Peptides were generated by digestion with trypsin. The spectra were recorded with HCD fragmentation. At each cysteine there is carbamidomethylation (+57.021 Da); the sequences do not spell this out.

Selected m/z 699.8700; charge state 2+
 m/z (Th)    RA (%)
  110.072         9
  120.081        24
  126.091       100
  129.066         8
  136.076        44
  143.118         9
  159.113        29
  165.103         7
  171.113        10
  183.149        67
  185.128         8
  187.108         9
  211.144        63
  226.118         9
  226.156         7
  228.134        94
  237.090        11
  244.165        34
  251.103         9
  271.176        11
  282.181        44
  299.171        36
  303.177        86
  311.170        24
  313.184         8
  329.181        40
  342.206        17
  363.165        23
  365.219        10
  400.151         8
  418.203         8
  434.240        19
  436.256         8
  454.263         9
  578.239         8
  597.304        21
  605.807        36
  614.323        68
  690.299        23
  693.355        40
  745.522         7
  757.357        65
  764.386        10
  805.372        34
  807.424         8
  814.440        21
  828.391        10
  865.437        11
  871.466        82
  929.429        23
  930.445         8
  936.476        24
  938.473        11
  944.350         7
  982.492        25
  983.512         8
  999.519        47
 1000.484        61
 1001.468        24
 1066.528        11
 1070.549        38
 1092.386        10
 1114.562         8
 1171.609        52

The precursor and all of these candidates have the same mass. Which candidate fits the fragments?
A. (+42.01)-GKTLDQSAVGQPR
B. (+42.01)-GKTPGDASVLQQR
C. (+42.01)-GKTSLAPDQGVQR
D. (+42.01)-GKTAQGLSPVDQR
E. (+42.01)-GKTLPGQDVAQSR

D

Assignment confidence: high, 95%
Identified fragments: y2 +QR = 303.18; y3 +D = 418.20; y5 +PV = 614.32; y7 +LS = 814.44; y8 +G = 871.47; y9 +Q = 999.52; y10 +A = 1070.55; y11 +T = 1171.61; b2 +(+42.01)-GK = 228.13; b3 +T = 329.18; y5-NH3 = 597.30; y9-NH3 = 982.49; b3-H2O = 311.17; b9-NH3 = 865.44; int. QGL = 299.17